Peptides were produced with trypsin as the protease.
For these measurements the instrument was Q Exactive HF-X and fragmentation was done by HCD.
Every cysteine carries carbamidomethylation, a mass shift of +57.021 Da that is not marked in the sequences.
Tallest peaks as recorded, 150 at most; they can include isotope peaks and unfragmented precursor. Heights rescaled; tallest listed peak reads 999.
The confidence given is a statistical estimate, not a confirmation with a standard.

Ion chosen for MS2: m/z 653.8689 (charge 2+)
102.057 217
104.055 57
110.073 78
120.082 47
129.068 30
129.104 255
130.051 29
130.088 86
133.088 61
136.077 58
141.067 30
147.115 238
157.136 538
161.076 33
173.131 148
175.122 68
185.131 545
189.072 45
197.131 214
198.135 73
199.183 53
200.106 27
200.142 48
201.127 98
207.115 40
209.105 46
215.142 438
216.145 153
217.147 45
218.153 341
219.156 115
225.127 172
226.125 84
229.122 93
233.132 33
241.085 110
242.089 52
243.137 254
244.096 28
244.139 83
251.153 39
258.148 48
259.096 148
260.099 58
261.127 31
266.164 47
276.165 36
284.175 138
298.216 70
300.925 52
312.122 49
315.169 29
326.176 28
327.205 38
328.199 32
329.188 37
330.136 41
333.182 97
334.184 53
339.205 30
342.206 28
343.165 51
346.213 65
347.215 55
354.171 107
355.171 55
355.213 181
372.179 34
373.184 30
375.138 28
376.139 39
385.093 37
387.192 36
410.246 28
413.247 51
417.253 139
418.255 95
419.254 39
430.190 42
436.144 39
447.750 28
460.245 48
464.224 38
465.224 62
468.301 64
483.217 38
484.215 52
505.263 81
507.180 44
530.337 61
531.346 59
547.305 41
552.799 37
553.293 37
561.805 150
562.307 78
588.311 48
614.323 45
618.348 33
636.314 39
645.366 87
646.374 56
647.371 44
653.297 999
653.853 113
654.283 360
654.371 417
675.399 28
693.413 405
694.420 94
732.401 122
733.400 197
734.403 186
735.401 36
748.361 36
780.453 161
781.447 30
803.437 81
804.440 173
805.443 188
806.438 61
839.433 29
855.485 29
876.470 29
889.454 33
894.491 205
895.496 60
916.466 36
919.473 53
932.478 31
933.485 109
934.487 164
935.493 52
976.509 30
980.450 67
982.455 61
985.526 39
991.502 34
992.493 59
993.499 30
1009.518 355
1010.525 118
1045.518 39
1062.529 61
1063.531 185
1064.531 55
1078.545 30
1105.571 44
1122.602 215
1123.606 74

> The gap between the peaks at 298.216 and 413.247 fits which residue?
The gap amounts to 115.031; the matching residue is aspartate (D) at residue mass 115.027.

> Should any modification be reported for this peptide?
No, there is none to report.

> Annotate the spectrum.
* 110.073 = immonium H
* 129.104 = y1-H2O
* 130.088 = y1-NH3
* 147.115 = y1
* 157.136 = a2
* 185.131 = b2
* 266.164 = y2-H2O
* 284.175 = y2
* 298.216 = b3
* 339.205 = int(PQI)
* 342.206 = int(LLD)
* 343.165 = int(LDN)
* 355.213 = y3
* 410.246 = int(PQIA)
* 413.247 = b4
* 447.750 = y8(2+)
* 468.301 = y4
* 505.263 = y9(2+)
* 547.305 = int(PQIAH)
* 552.799 = y10-H2O(2+)
* 553.293 = y10-NH3(2+)
* 561.805 = y10(2+)
* 562.307 = y10(2+) iso1
* 614.323 = b6
* 618.348 = y11(2+)
* 693.413 = y6
* 694.420 = y6 iso1
* 780.453 = y7
* 839.433 = b8
* 894.491 = y8
* 895.496 = y8 iso1
* 991.502 = y9-H2O
* 992.493 = y9-NH3
* 993.499 = y9-NH3 iso1
* 1009.518 = y9
* 1010.525 = y9 iso1
* 1105.571 = y10-NH3
* 1122.602 = y10
* 1123.606 = y10 iso1

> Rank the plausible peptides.
ALLDNSPQIAHK
Chance of being right: 99%
Likely co-fragmented peptide: ELEEASDIAQAK [z=2] - y2 218.153, b2 243.137, y3 346.213, b3 372.179, y4 417.253, y5 530.337, y6 645.366, y7 732.401, y8 803.437, y9 932.478